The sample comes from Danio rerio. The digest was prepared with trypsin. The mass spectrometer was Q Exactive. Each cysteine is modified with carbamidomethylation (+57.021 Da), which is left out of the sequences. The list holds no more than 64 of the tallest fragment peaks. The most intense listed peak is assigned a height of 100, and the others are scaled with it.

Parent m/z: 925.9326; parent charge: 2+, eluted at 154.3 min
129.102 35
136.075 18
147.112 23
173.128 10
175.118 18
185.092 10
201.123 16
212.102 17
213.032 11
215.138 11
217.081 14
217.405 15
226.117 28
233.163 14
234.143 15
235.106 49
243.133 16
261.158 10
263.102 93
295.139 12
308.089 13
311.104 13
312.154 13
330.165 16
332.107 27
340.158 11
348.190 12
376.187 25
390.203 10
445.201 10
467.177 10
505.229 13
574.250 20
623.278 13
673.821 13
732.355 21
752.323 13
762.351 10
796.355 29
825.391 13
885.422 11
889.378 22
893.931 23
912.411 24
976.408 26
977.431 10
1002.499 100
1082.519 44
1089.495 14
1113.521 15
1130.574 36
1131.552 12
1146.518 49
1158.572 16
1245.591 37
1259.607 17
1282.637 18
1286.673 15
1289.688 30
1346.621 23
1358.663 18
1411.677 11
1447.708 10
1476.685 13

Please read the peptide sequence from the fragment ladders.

The precursor at m/z 925.9326, charge 2+, has a neutral mass of 1849.851 Da.

y ions, from the C-terminus, starting at water plus a proton (19.018):
y1 147.112: +128.094 = K
y2 234.143: +87.031 = S
y ion 623.278: +389.135 = a gap, left open
y ion 752.323: +129.045 = E
y ion 889.378: +137.055 = H
y ion 976.408: +87.030 = S
y ion 1089.495: +113.087 = L/I
y ion 1146.518: +57.023 = G
y ion 1259.607: +113.089 = L/I
y ion 1346.621: +87.014 = S
From the last y ion to the intact peptide (MH+): 504.24 = a gap, left open

b series read N-terminus first; origin at a proton (1.007):
b2 263.102: +262.095 = a gap that may be D + F, or M + M (this step gives no order)
b3 376.187: +113.085 = L/I
b4 505.229: +129.042 = E

From these steps alone: [262.095 Da]LESLGLSHE[389.135 Da]SK. Leu and Ile weigh the same, so both are written L.

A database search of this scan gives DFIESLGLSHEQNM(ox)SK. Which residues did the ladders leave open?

DF weighs 262.095, for the gap of 262.095.
QNM(ox) weighs 389.137, for the gap of 389.135.
Peptide mass: 1849.852 Da (calculated).

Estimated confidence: near certain, 99%
Interpreted peaks:
- b2+, 263.102
- a2+, 235.106
- y10+, 1146.518
- y10-CH4SO+, 1082.519
- y1-H2O+, 129.102
- y8+, 976.408
- b3+, 376.187
- y8-CH4SO+, 912.411
- y12+, 1346.621
- p-CH4SO++, 893.931
- y1+, 147.112
- y7+, 889.378
- b5-H2O+, 574.250
- y12-CH4SO+, 1282.637
- y11+, 1259.607
- int. IES, 330.165
- y2+, 234.143
- y9+, 1089.495
- b4+, 505.229
- int. IES-H2O, 312.154
- y12++, 673.821
- y6+, 752.323
- y5+, 623.278
- a3+, 348.190
- y13-CH4SO+, 1411.677
- int. FIE, 390.203
Probably mixed in: TDDYLDQPCIETINR, 2+, precursor 926.93. Ions: y1+ 175.118, b2+ 217.081, b3+ 332.107, y8+ 1002.499, y10+ 1245.591, y11+ 1358.663